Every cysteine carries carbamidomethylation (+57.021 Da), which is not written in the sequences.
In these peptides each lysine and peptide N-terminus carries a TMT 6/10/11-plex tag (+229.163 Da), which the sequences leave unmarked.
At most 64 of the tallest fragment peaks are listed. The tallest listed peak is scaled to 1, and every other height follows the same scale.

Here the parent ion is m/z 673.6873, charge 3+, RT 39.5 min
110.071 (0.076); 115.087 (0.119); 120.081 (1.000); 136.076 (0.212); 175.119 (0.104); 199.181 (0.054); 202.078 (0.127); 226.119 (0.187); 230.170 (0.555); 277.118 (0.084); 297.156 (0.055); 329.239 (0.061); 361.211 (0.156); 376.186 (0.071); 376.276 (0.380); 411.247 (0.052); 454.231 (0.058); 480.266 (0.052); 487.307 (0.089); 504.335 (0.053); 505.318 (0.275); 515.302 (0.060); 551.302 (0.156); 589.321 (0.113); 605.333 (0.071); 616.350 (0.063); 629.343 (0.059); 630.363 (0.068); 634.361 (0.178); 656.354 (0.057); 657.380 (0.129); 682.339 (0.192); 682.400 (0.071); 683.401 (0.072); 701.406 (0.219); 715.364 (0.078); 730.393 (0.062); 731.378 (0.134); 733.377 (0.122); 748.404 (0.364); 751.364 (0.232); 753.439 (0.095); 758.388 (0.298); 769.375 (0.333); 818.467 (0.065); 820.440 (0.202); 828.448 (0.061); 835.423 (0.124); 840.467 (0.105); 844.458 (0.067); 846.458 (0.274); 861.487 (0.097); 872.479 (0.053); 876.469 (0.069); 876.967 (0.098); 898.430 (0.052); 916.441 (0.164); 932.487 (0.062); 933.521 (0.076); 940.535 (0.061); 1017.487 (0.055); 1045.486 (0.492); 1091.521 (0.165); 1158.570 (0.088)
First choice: SYAMSFELLNEEK [0.99]
Formula: C85[13C]8H145N17[15N]2O28S; Cleavages seen: 11 of 12; Order taken from the database: S1-Y2
Assignments:
120.081 → immonium F
230.170 → cleaved tag
1045.486 → b7
376.276 → y1
748.404 → y4
769.375 → b5
505.318 → y2
751.364 → b5-H2O
136.076 → immonium Y
682.339 → b4
634.361 → y3
916.441 → b6
551.302 → b3
731.378 → y4-NH3
861.487 → y5
487.307 → y2-H2O
1158.570 → b8
277.118 → FE internal
844.458 → y5-NH3
616.350 → y3-H2O
730.393 → y4-H2O
1017.487 → a7
480.266 → b2
898.430 → b6-H2O
Likely interfering peptide: MPFTEIAKQMDVSAGTIHVR, 4+, precursor 673.12. Ions: y1 175.119, y3 411.247, b3 605.333, y6 682.400, y7 753.439, b5 835.423, y8 840.467

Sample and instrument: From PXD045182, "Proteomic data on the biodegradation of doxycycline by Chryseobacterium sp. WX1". Species sampled: Chryseobacterium sp. P567. The digestion used trypsin. Which instrument and fragmentation? Orbitrap Exploris 480 and HCD.